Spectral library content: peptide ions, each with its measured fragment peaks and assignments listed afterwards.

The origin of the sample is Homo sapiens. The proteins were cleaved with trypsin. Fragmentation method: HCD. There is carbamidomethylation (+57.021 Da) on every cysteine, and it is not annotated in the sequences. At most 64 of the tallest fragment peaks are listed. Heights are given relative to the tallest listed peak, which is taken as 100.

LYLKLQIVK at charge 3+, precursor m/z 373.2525
111.0453   3%;
120.0820   6%;
123.0815   8%;
123.1181   6%;
129.0553   7%;
129.1030   86% y1-H2O;
130.0870   21% y1-NH3;
131.1183   5%;
136.0763   100% Imm-Y;
143.0690   6%;
147.1134   33% y1;
157.0845   6%;
157.1339   10%;
169.0870   3%;
185.1657   5%;
187.0974   6%;
196.9670   3%;
208.9760   6%;
214.1559   6% internal-LQ-CO;
239.0902   7%;
242.1508   23% internal-LQ;
242.1874   9% internal-LK;
245.0707   11%;
246.1820   14% y2;
249.1608   80% a2;
253.1430   12%;
256.0050   6%;
263.0814   3%;
265.9998   5%;
269.2682   7%;
271.0143   3%;
274.0141   3%;
277.1555   15% b2;
284.0104   66%;
287.0089   14%;
289.0252   3%;
313.0251   7%;
337.2723   5%;
355.0725   11%;
355.2350   15% internal-LQI;
356.0715   12%;
356.2427   13% y6-NH3²⁺;
357.0686   25%;
359.2658   8% y3;
364.7565   23% y6²⁺;
421.2987   26% y7²⁺;
423.2627   6%;
445.7800   8%;
470.3011   5% y4-NH3;
483.3338   10% internal-LKLQ;
487.3254   10% y4;
493.8239   7%;
494.3206   14% y8-NH3²⁺;
502.8298   35% y8²⁺;
518.3369   6% b4;
582.3985   7%;
600.4105   68% y5;
613.3437   5%;
646.3952   6%;
664.4334   11%;
728.5083   53% y6;
759.4810   8% b6;
763.5117   5%;
841.5886   12% y7
Conf.: 99%

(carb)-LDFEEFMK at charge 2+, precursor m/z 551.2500
120.0805   100% Imm-F;
121.1005   16%;
123.0797   17%;
129.0927   4%;
129.1018   97% a1;
130.0859   18% y1-NH3;
136.0746   6%;
139.1107   17%;
143.0805   11%;
147.1122   32% y1;
156.0757   5%;
157.0966   51% b1;
157.1207   5%;
157.1323   5%;
163.0855   11%;
169.0845   14%;
173.1276   6%;
175.1172   16%;
183.1108   13%;
191.0796   11%;
197.1523   18%;
201.1222   22%;
203.1158   10%;
207.1110   4%;
215.1369   11%;
219.1725   15%;
227.1742   5%;
229.1172   27%;
235.1056   17% internal-DF-CO;
242.1474   4%;
243.1315   16%;
249.1210   14% internal-FE-CO;
251.1186   11%;
259.0899   14% internal-EE;
260.1932   5%;
262.1386   5%;
263.0997   12% internal-DF;
267.1577   24%;
272.1219   11% b2;
277.1163   20% internal-FE;
278.1519   19% y2;
294.1780   11%;
325.1960   5%;
364.1468   5%;
388.1462   5% internal-FEE-H2O;
392.1417   17% internal-DFE;
406.1581   31% internal-FEE;
425.2195   33% y3;
481.2436   5%;
521.1856   24% internal-DFEE;
536.2484   6% y4-H2O;
553.2218   5% internal-FEEF;
554.2610   31% y4;
665.2880   5% y5-H2O;
683.2993   30% y5;
686.4118   17%;
723.3596   5%;
743.4257   4%;
763.4269   16%;
830.3701   60% y6;
894.4718   10%;
927.3812   5% y7-H2O;
945.3928   59% y7;
957.4583   16%
Conf.: 99%